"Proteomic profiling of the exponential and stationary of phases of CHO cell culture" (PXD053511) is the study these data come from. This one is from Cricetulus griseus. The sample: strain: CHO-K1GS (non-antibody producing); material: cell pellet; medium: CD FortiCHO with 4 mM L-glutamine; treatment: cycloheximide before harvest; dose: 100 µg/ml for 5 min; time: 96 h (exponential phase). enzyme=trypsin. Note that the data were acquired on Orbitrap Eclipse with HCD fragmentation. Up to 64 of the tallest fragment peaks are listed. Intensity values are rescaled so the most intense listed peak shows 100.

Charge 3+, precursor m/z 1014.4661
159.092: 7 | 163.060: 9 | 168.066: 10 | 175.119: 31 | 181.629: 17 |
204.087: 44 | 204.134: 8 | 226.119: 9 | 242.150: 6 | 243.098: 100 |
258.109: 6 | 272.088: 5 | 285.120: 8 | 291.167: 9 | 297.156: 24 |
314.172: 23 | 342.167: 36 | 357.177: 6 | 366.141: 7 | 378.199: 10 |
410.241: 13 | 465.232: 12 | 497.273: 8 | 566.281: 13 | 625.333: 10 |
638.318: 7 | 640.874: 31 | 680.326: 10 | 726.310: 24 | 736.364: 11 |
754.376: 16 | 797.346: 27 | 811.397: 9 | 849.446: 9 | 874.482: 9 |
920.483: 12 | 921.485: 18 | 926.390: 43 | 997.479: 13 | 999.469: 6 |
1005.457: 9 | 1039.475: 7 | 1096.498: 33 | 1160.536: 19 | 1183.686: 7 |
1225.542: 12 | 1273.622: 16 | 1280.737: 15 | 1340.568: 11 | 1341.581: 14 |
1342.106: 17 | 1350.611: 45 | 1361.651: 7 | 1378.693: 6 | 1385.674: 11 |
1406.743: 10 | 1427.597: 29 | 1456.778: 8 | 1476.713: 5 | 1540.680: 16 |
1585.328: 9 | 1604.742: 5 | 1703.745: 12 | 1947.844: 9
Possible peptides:
- (ac)-AEVPGAALSQEGWYLSDEGIEAC(cam)TSSSGK | 99%
Modifications: acetylation on the N-terminus and carbamidomethylation on C23
Calculated monoisotopic mass: 3040.3608 Da
Precursor error: +5.2 ppm
Cleavages seen: 18 of 28
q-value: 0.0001
Precursor neutral mass: 3040.376 Da
Order not fixed by the main ion series: A1-E2, P4-A7, L8-W13, G28-K29
Assignments: 204.134 y2, 291.167 y3, 378.199 y4, 465.232 y5, 566.281 y6, 726.310 y7, 797.346 y8, 926.390 y9, 1039.475 y10, 1096.498 y11, 1225.542 y12, 1340.568 y13, 1427.597 y14, 1540.680 y15, 1703.745 y16, 1350.611 y26^2+, 243.098 b2, 342.167 b3, 638.318 b7, 1342.106 y26-NH3^2+, 314.172 a3, 226.119 int. PGA, 258.109 int. QE, 297.156 int. PGAA, 410.241 int. PGAAL, 497.273 int. PGAALS, 159.092 imm(W), 1341.581 y13 iso1